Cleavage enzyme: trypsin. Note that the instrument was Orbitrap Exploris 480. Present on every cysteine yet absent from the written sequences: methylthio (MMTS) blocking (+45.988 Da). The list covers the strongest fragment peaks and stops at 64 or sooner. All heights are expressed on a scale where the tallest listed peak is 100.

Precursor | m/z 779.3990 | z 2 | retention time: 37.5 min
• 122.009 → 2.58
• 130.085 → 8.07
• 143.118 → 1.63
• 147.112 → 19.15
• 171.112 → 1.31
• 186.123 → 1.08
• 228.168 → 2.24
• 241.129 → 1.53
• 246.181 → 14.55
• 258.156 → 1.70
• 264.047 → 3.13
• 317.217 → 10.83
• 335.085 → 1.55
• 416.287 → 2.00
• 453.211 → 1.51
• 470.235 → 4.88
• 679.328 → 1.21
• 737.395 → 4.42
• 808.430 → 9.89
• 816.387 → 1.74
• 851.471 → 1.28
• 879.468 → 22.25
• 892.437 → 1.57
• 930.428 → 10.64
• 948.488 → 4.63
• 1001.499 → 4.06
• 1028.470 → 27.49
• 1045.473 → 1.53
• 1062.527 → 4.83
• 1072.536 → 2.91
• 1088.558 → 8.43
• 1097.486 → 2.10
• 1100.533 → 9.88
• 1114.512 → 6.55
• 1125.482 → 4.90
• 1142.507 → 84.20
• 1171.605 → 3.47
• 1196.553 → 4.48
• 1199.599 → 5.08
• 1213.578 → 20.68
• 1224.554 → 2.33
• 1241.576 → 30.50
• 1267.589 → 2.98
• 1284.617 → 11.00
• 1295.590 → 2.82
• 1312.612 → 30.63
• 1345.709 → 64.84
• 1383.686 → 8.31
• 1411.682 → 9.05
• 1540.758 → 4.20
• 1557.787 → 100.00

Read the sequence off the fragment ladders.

Given a precursor m/z of 779.3990 and a charge of 2+, the neutral mass equals 1556.783 Da.

In the y series, reading runs from the C-terminus and begins at water plus a proton (19.018):
y1 147.112: +128.094 = K
y2 246.181: +99.069 = V
y3 317.217: +71.036 = A
y4 416.287: +99.070 = V
y6 679.328: +263.041 = a gap that could be C(+45.99) + N
y 892.437: +213.109 = a gap that could be G + R, or N + V
y 1088.558: +196.121 = a gap that could be P + V
y 1345.709: +257.151 = a gap that could be E + K, or R + T
Step from the final y ion to the whole peptide (MH+): 212.08 = a gap that could be D + P

With a proton (1.007) as the starting point, the b ladder from the N-terminus reads:
b 470.235: +469.228 = an unresolved gap
b 737.395: +267.160 = an unresolved gap
b 808.430: +71.035 = A
b 879.468: +71.038 = A
b 1028.470: +149.002 = C(+45.99)
b 1142.507: +114.037 = N
b 1241.576: +99.069 = V
b 1312.612: +71.036 = A
b 1411.682: +99.070 = V
Delta (MH+ - H2O - last b): 128.10 = K

From b 737.395, y 892.437 and the neutral mass: 71.03 = A

The steps fix <212.08><257.151><196.121>AAACNVAVK, where a mass stands for residues that they leave open.

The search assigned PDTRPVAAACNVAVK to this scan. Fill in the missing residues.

PD weighs 212.080, for the gap of 212.08.
TR weighs 257.149, for the gap of 257.151.
PV weighs 196.121, for the gap of 196.121.
Its calculated mass is 1556.780 Da, and the precursor gives 1556.783.

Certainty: very high, 99%
Peaks accounted for:
1557.787 → prec
1142.507 → b11
1345.709 → y13
1312.612 → b13
1241.576 → b12
1028.470 → b10
879.468 → b9
1213.578 → a12
147.112 → y1
246.181 → y2
1284.617 → a13
317.217 → y3
808.430 → b8
1411.682 → b14
1088.558 → y11
1383.686 → a14
130.085 → y1-NH3
1114.512 → a11
1125.482 → b11-NH3
470.235 → b4
737.395 → b7
264.047 → CN internal
1295.590 → b13-NH3
1224.554 → b12-NH3
416.287 → y4
258.156 → TR internal
143.118 → VA-CO internal
892.437 → y9
335.085 → ACN internal
453.211 → b4-NH3
171.112 → VA internal
851.471 → a9
679.328 → y6